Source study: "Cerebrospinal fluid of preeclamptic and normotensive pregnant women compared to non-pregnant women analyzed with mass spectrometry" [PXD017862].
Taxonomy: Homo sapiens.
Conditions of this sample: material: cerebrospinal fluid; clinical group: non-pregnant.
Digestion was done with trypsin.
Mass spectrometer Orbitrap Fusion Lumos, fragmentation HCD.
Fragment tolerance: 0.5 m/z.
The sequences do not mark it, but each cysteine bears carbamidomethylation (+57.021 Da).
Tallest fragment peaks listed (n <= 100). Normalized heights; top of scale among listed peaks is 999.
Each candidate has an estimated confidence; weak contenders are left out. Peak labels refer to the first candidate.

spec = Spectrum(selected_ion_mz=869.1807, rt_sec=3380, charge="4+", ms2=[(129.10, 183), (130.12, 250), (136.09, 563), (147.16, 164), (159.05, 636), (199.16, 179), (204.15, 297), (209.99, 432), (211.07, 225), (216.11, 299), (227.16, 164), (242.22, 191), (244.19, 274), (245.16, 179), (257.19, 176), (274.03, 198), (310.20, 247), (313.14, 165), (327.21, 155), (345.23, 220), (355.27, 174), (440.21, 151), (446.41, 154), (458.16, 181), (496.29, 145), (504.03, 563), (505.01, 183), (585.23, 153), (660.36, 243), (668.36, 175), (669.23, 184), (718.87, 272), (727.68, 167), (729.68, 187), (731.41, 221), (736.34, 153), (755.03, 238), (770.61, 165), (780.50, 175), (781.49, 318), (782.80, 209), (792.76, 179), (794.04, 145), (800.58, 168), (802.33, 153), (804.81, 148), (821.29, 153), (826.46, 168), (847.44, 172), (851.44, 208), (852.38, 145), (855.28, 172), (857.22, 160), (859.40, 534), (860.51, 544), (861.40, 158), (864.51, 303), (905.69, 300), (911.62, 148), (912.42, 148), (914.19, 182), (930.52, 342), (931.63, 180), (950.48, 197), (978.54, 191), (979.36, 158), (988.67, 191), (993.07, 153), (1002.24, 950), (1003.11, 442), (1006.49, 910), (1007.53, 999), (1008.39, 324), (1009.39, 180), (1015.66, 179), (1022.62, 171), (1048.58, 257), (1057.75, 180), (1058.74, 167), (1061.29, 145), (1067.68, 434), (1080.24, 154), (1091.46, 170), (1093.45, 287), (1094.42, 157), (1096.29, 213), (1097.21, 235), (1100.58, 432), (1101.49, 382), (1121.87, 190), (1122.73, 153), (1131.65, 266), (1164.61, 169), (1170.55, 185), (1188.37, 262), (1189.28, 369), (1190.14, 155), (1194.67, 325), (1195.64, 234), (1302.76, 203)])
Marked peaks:
y19 2+ 1002.24
W immonium 159.05
Y immonium 136.09
y9 859.40
y10 930.52
y12 1194.67
prec-H2O 4+ 864.51
y2 204.15
y11 1093.45
y1-NH3 130.12
y6 660.36
y12 13C 1195.64
y7 731.41
b8-H2O 851.44
y24 2+ 1302.76
b2 274.03
y1-H2O 129.10
y10 13C 931.63
b3-H2O 313.14
y1 147.16
y11 13C 1094.42
y4 446.41
y16 2+ 821.29
y8 802.33
b8-H2O 13C 852.38
Top candidate: WSGPLSLQEVDEQPQ(deam)HPLHVTYAGAAVDELGK as its M+1 isotope (low); or WSGPLSLQEVDEQ(deam)PQHPLHVTYAGAAVDELGK as its M+1 isotope (low)
From protein: Phosphatidylethanolamine-binding protein 1 (PEBP1, P30086)
Position in protein: 8-39
Precursor neutral mass: 3472.694 Da (M+1 peak)